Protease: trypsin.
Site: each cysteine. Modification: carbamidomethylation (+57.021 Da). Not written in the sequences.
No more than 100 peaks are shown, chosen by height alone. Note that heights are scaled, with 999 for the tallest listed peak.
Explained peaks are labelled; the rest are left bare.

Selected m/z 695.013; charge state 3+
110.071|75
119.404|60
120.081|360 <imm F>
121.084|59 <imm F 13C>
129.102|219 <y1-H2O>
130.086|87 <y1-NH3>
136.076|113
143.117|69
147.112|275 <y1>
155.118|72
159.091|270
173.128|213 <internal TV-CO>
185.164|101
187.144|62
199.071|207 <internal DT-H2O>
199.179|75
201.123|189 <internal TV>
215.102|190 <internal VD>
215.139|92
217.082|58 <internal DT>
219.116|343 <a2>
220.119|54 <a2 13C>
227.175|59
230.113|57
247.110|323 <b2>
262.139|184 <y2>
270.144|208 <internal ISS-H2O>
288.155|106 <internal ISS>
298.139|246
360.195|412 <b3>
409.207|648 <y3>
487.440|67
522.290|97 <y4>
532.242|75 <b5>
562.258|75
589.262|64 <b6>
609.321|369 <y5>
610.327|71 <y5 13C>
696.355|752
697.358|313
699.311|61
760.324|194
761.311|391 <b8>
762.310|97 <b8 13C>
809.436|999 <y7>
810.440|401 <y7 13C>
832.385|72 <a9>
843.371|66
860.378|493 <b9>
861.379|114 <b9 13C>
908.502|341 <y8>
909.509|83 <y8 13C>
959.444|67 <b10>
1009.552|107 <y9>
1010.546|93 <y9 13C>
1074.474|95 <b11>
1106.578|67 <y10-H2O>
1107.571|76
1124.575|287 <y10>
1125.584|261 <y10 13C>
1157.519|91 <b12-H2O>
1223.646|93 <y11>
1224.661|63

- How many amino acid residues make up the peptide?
  The peptide is 20 residues long.

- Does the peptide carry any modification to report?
  Yes, oxidation on M1 and deamidation on N7.

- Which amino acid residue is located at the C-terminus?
  K, lysine.

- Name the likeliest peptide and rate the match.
  M[+15.9949]VIDGGN[+0.9840]GVVDTVISSIFDK
Certainty: 0.95

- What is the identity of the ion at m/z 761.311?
  m/z 761.311 is b8: the first 8 residues (MVIDGGNG), charge 1+.